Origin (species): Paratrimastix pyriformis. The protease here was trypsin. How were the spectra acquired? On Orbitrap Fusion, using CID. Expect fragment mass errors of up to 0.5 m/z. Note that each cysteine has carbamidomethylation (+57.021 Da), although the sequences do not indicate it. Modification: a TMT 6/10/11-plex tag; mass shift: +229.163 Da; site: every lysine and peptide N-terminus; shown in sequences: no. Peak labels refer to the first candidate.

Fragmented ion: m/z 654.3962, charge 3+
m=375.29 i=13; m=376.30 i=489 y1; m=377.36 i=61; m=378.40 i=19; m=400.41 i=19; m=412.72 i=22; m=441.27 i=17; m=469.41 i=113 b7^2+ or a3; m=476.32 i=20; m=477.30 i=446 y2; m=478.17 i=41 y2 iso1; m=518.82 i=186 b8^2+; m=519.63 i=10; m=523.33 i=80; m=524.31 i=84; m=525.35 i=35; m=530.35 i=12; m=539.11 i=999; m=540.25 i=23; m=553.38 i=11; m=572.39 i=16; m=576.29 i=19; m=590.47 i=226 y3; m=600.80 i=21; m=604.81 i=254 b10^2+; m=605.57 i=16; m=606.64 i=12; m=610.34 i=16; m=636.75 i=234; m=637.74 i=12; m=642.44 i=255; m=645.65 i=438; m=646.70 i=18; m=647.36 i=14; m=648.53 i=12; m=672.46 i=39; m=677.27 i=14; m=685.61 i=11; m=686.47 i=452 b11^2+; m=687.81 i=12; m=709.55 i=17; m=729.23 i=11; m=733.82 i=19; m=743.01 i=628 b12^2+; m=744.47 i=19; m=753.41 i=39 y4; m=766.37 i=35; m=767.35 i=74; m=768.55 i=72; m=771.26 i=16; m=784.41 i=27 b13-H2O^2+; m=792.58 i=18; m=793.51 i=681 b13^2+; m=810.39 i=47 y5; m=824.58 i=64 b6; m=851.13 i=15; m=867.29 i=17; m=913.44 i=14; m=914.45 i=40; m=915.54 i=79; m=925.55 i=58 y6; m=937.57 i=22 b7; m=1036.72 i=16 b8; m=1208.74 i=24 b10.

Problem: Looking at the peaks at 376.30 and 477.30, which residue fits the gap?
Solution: They sit 101.00 apart, and that matches threonine (T) (residue mass 101.05).

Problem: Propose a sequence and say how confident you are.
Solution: AVPLVDLVDGYITK, confident

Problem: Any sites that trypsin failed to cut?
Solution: No missed sites.